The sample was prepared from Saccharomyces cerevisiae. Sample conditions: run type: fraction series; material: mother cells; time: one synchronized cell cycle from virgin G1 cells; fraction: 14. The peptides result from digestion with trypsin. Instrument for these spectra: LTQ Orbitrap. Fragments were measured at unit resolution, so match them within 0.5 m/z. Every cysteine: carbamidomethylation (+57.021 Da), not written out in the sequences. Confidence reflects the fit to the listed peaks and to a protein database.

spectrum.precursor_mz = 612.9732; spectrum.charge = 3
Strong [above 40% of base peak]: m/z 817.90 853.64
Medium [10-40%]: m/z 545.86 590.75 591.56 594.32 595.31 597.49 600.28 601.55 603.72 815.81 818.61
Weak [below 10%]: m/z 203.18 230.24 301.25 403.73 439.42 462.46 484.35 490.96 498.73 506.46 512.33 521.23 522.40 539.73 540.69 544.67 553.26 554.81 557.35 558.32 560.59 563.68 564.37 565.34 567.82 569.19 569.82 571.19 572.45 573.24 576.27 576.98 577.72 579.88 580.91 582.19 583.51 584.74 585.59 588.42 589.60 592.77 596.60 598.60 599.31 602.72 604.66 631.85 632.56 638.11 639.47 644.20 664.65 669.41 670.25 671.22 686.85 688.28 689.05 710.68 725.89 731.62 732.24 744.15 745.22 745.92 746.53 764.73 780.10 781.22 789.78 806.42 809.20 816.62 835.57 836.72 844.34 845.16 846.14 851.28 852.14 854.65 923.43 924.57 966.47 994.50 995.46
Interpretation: MAGSDIHEALHYPVYK(+6.02)
Certainty: 0.99
Other possibilities: none
Molecular formula: C77[13C]6H123N21O24S
Theoretical neutral mass: 1835.8972 Da
Mass error: +0.3 ppm
Bonds covered: 6 of 15
Protein's organism: Saccharomyces cerevisiae
Neutral mass: 1835.898 Da
Residues the ladder does not order: H7-K16
Peak labels:
631.85	y10^2
688.28	y11^2
745.92	y12^2
789.78	y13^2
817.90	y14^2
545.86	y14^3
853.64	y15^2
203.18	b2
809.20	y14-H2O^2